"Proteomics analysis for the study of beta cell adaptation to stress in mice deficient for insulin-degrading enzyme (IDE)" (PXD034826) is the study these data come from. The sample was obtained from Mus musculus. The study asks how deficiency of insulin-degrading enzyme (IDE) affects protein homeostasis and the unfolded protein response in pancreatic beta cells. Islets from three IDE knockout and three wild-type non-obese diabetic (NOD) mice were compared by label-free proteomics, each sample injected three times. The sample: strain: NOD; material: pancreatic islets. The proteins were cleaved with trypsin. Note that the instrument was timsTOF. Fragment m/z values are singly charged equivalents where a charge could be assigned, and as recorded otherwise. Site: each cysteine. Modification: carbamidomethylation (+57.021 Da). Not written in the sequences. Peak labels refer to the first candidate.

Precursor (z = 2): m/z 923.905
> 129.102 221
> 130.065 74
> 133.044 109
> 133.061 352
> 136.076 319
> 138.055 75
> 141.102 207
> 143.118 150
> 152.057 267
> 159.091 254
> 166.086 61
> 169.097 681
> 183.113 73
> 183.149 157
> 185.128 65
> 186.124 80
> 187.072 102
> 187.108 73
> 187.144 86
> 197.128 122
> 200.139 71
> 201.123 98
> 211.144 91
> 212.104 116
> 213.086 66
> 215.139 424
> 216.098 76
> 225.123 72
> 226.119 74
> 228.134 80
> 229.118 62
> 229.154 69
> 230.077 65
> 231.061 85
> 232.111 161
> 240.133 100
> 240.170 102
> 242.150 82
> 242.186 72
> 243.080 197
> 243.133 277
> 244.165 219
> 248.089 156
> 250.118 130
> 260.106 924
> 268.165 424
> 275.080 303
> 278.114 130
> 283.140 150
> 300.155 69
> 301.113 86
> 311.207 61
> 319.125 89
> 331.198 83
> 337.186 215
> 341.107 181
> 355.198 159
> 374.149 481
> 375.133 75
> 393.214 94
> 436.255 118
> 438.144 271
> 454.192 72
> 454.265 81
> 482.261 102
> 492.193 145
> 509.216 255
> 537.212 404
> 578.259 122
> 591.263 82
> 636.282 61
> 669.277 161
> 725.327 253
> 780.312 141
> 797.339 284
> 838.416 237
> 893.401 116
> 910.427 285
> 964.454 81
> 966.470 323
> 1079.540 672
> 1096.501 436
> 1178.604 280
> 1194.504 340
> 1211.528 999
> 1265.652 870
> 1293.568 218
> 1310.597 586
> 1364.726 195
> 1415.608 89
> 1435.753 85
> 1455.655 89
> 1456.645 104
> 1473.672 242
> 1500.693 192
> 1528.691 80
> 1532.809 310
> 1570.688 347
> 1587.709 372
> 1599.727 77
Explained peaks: -
Proposed peptide: unassigned